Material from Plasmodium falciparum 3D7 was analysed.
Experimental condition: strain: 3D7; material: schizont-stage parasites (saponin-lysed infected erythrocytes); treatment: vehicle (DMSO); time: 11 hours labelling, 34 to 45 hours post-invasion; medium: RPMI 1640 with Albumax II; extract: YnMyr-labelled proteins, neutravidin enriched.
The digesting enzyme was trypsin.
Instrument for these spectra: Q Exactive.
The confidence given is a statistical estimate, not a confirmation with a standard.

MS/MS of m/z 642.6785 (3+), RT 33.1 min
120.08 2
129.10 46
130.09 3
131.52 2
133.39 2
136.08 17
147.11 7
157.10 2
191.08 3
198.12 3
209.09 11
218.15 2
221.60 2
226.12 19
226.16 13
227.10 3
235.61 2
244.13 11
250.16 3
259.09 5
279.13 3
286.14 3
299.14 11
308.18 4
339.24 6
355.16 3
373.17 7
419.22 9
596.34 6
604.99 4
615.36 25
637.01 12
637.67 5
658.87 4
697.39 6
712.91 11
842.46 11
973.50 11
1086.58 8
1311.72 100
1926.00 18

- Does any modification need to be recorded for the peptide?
  The answer is no.

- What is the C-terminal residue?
  That is lysine (K).

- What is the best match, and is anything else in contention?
  * DKEEIPKIQETPVSNAK (almost certain)

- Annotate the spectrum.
  1311.72: y12+
129.10: y1-H2O+
615.36: y6+
226.12: b2-H2O+
226.16: int(PK)
637.01: p-NH3+++
712.91: y13++
244.13: b2+
973.50: y9+
419.22: y4+
1086.58: y10+
373.17: b3+
147.11: y1+
697.39: int(PKIQET)
596.34: int(PKIQE)
339.24: int(IPK)
259.09: int(EE)
308.18: y6++
355.16: b3-H2O+
227.10: b2-NH3+
130.09: y1-NH3+
218.15: y2+

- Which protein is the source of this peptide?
  Signal peptide peptidase (PF3D7_1457000, Q8IKQ9), residues 390 to 406.

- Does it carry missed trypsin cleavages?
  2 skipped, after K2 and K7.

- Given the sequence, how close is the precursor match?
  The computed m/z is 642.6775; the error is therefore +1.6 ppm.

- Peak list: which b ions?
  b2 and b3.